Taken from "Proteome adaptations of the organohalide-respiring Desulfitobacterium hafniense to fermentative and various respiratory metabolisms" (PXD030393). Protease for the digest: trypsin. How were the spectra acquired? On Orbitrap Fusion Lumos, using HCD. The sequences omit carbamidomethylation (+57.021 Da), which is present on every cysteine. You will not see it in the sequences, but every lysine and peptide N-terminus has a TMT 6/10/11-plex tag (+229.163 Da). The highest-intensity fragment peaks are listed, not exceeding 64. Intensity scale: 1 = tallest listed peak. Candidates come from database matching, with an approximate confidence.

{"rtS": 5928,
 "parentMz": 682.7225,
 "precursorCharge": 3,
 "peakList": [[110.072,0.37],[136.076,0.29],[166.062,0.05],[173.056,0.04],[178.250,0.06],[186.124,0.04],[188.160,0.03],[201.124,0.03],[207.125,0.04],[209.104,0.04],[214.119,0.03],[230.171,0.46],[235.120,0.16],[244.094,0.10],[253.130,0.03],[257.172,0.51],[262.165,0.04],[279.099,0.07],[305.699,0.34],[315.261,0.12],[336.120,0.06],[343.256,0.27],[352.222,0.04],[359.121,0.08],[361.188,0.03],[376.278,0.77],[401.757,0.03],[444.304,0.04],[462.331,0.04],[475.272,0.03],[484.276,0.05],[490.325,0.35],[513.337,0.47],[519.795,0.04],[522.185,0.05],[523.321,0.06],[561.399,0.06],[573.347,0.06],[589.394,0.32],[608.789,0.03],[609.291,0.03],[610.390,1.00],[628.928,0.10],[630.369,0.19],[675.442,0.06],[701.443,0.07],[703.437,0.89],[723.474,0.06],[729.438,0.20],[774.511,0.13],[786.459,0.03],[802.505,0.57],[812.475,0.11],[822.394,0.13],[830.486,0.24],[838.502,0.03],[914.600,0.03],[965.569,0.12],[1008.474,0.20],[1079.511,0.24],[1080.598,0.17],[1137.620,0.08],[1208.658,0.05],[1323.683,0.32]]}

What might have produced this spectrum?
1) LFVNVYDGADIPHK (confidence 99%)

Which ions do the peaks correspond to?
110.072 H immonium | 136.076 Y immonium | 173.056 internal DG | 186.124 internal VN-CO | 207.125 internal PH-CO | 214.119 internal VN | 230.171 intact tag | 235.120 internal PH | 244.094 internal DGA | 257.172 y2(2+) | 279.099 internal YD | 305.699 y3(2+) | 315.261 a1 | 336.120 internal YDG | 343.256 b1 | 359.121 internal DGAD | 361.188 internal FVN | 376.278 y1 | 462.331 a2 | 475.272 y7-NH3(2+) | 490.325 b2 | 513.337 y2 | 561.399 a3 | 589.394 b3 | 610.390 y3 | 675.442 a4 | 703.437 b4 | 723.474 y4 | 774.511 a5 | 802.505 b5 | 838.502 y5 | 965.569 b6 | 1080.598 b7 | 1137.620 b8 | 1208.658 b9 | 1323.683 b10

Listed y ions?
y1, y2, y3, y4 and y5.

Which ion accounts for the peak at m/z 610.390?
At m/z 610.390 the ion is y3, which denotes the last 3 residues (PHK), charge 1+.

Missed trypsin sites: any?
No missed cleavages.